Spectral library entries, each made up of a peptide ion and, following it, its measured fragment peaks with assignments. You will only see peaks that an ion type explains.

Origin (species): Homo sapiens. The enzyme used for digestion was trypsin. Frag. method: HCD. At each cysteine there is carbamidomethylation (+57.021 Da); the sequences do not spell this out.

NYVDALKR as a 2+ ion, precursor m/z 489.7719
BEGIN PEAKS
72.081  297 "immonium V",
84.081  52 "immonium K-17",
86.097  276 "immonium L/I",
87.056  102 "a1",
88.040  177 "immonium D",
136.076  327 "immonium Y",
175.119  158 "y1",
185.127  23 "int AL",
235.144  69 "int YV-28",
250.118  999 "a2",
261.086  30 "b2-17",
263.139  38 "int YV",
278.113  359 "b2",
301.684  22 "y5^2",
303.213  32 "y2",
351.218  84 "y6^2",
360.155  24 "b3-17",
377.181  134 "b3",
416.297  42 "y3",
432.750  132 "y7^2",
481.258  126 "precursor-17^2",
487.335  193 "y4",
584.350  60 "y5-18",
602.361  599 "y5",
701.429  766 "y6",
864.493  34 "y7"
END PEAKS
Conf.: very strong, 99%